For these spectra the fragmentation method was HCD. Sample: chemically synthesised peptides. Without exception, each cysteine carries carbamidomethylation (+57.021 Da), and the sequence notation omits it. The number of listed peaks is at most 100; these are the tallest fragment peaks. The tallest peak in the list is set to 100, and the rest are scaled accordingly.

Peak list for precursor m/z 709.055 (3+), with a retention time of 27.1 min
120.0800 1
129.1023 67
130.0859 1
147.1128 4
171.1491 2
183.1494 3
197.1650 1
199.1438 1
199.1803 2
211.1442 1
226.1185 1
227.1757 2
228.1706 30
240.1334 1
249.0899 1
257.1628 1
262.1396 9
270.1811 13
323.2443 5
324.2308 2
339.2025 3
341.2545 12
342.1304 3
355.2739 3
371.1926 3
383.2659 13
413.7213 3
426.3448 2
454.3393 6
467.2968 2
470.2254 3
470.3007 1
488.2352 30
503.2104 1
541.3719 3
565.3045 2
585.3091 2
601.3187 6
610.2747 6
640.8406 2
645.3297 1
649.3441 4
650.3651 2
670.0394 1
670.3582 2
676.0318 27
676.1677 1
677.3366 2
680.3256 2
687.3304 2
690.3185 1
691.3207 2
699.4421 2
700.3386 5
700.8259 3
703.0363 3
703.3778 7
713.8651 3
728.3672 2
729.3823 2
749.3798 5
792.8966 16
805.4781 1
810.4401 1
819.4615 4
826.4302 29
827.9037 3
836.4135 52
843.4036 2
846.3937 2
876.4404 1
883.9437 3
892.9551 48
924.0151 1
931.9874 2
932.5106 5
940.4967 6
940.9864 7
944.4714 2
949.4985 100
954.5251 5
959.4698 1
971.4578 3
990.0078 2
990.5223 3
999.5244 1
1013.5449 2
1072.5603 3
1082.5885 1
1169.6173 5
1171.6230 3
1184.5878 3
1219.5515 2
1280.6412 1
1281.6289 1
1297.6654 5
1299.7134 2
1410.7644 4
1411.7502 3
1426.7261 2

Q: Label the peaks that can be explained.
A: 129.1023 y1-H2O+; 130.0859 y1-NH3+; 147.1128 y1+; 199.1803 internal-LL-CO; 211.1442 b2-NH3+; 226.1185 internal-PQ; 227.1757 internal-LL; 228.1706 b2+; 257.1628 internal-QK; 262.1396 y2+; 323.2443 b3-H2O+; 324.2308 b3-NH3+; 339.2025 internal-PQL; 341.2545 b3+; 342.1304 internal-PED; 413.7213 y7++; 426.3448 a4+; 454.3393 b4+; 467.2968 internal-KPQL; 470.2254 y4-H2O+; 488.2352 y4+; 541.3719 b5+; 585.3091 y10++; 601.3187 y5+; 649.3441 y11++; 650.3651 b12++; 676.0318 y18+++; 680.3256 internal-PQLPED; 699.4421 b7+; 703.3778 p-NH3+++; 713.8651 y12++; 729.3823 y6+; 749.3798 y13++; 792.8966 y14++; 819.4615 b15++; 826.4302 y7+; 827.9037 y15-NH3++; 836.4135 y15++; 883.9437 y16-H2O++; 892.9551 y16++; 932.5106 b17++; 940.4967 y17-H2O++; 940.9864 y17-NH3++; 949.4985 y17++; 954.5251 y8+; 1013.5449 y18++; 1082.5885 y9+; 1169.6173 y10+; 1171.6230 b11+; 1280.6412 y11-NH3+; 1297.6654 y11+; 1299.7134 b12+; 1426.7261 y12+

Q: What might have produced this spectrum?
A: VKLLSSAEQSQKPQLPEDK, high, 99%